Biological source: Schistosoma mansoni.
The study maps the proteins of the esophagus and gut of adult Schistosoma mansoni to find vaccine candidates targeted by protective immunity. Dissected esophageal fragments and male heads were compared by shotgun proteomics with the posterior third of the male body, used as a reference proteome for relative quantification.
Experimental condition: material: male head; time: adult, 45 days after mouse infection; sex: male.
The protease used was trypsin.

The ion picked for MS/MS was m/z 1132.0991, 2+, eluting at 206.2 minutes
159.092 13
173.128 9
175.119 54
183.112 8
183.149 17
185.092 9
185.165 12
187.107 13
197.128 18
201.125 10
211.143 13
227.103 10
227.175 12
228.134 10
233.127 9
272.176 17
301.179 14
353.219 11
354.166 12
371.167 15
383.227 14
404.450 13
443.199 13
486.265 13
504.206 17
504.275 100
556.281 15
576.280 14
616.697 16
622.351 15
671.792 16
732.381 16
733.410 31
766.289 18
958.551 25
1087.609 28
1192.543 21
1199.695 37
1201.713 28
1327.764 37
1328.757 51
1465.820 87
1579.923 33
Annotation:
- y1 +R, 175.12
- y4 +ELS, 504.28
- y6 +LD, 732.38
- y8 +LI, 958.55
- y10 +LQ, 1199.70
- y11 +Q, 1327.76
- y4-H2O, 486.27
- b3-H2O, 354.17
- y11 iso1, 1328.76
ID: EELGQELHQLQLILDELSR - 0.90
Molecular formula: C98H163N27O34
Backbone bonds with an ion: 6 of 18
Stretches of unproven order: E1-H8, L10-Q11, L14-D15, E16-S18